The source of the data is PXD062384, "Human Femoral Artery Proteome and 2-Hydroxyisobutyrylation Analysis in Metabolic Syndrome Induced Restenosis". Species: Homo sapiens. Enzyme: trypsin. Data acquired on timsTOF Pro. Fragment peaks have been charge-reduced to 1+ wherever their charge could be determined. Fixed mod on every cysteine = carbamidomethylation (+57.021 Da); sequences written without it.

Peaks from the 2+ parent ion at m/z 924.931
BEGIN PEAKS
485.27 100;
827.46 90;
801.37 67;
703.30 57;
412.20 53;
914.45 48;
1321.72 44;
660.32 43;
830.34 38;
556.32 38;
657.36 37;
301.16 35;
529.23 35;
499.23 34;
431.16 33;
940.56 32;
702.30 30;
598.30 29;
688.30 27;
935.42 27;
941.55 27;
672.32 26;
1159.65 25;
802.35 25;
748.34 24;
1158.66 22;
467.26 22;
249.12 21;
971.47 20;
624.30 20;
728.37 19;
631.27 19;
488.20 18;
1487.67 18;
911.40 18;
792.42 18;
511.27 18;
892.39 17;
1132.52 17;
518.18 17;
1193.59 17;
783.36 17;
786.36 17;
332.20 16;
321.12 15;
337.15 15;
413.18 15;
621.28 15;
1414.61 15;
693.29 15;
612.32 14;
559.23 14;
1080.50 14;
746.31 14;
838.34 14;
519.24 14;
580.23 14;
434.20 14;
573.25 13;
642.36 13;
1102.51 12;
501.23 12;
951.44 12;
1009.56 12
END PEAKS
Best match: IVEGSDAEIGMSPWQVM
P(correct): 85%
Not ruled out: anything else (confidence 15%)
Modified residues: none
Formula: C80H125N19O27S2
Matched intensity: 17%
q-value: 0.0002
Source protein: Prothrombin (F2, P00734)
Protein's organism: Homo sapiens
Neutral mass: 1847.847 Da
Marked peaks: y2 +VM 249.12; y5 +PWQ 660.32; y8 +GMS 935.42; b7 672.32; b8 +E 801.37; b9 +I 914.45; b10 +G 971.47; b11 +M 1102.51; b8-H2O 783.36